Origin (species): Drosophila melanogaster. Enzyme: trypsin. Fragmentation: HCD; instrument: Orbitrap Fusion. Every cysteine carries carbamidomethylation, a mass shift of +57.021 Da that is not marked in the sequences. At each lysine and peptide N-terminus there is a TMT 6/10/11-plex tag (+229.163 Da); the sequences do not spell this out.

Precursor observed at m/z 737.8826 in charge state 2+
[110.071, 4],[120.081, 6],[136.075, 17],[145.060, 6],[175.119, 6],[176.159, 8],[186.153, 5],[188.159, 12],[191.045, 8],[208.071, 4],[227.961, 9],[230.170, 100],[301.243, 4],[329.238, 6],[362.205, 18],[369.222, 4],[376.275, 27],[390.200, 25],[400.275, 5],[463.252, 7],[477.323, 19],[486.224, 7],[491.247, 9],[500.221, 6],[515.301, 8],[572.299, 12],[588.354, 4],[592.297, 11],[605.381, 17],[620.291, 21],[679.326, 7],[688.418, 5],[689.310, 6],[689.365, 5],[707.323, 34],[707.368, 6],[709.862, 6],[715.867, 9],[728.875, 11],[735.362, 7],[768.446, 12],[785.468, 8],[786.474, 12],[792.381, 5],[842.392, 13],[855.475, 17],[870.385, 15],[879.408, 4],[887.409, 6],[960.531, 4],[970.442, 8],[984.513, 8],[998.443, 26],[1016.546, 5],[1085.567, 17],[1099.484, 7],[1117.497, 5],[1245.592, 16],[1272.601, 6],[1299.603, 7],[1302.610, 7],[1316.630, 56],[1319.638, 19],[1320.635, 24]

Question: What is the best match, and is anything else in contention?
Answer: CTESYQTK, probability 0.99

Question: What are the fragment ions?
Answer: whole tag 230.170 | b4 707.323 | y1 376.275 | b6 998.443 | b1 390.200 | b3 620.291 | y2 477.323 | a1 362.205 | y3 605.381 | imm. Y 136.075 | y7 1085.567 | y5 855.475 | b5 870.385 | a5 842.392 | y4 768.446 | a3 592.297 | p-H2O++ 728.875 | b2 491.247 | a6 970.442 | y6 984.513 | b7 1099.484 | a2 463.252 | a4 679.326 | b4-H2O 689.310 | y3-NH3 588.354

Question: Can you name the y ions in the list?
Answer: y1, y2, y3, y4, y5, y6 and y7.

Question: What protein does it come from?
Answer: Klaroid protein (koi, A0A0B4KEE4), residues 809 to 816; number of other genes with the same peptide: 1.

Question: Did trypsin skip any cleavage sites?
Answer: Count: 0.

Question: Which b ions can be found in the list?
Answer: b1, b2, b3, b4, b5, b6 and b7.